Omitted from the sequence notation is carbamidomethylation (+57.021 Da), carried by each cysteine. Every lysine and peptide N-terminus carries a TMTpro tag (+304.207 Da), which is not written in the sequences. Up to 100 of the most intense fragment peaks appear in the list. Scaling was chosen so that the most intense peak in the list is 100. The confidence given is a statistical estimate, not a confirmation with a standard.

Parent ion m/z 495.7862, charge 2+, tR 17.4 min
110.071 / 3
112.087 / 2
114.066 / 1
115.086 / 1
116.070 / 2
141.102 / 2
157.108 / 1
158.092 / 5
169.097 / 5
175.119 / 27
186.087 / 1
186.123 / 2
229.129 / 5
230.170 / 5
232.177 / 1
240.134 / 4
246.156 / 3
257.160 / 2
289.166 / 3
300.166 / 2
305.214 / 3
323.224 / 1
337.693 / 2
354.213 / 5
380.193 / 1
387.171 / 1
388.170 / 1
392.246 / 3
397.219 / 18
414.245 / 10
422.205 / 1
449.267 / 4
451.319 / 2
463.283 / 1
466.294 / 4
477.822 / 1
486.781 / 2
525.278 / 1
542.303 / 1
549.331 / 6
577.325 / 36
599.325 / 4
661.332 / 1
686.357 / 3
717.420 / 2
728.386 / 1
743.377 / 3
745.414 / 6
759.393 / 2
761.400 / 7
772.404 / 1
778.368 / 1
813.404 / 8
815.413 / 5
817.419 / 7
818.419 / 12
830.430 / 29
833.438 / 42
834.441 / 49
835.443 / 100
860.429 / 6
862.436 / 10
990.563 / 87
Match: SGQPAAR
ID confidence: 99%
Mods: only the fixed ones; Mass error: -0.0 ppm; Matched intensity: 41%; Bond coverage: 5 of 6; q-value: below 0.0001; Protein match: DEAH (Asp-Glu-Ala-His) box polypeptide 37 (Dhx37, Q6NZL1); Residues: 132-138; Taxon: Mus musculus; Observed mass: 989.558 Da; Stretches of unproven order: P4-A5
Peak annotations: 990.563 is precursor, 577.325 is b_3, 175.119 is y_1, 397.219 is y_4-NH3, 414.245 is y_4, 745.414 is b_5, 549.331 is a_3, 229.129 is y_2-NH3, 158.092 is y_1-NH3, 240.134 is int(PAA), 449.267 is b_2, 599.325 is y_6, 392.246 is b_1, 305.214 is tag ion, 246.156 is y_2, 717.420 is a_5, 300.166 is y_6++, 486.781 is precursor-H2O++, 112.087 is Imm-R-NH3, 157.108 is y_1-H2O, 728.386 is b_5-NH3, 525.278 is y_5-NH3, 542.303 is y_5

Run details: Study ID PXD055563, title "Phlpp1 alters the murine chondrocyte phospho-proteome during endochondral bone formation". The sample was prepared from Mus musculus. Sample conditions: material: chondrocytes; extract: total protein (unenriched); fraction: 05. The peptides result from digestion with trypsin. The mass spectrometer used for acquisition was Orbitrap Fusion Lumos.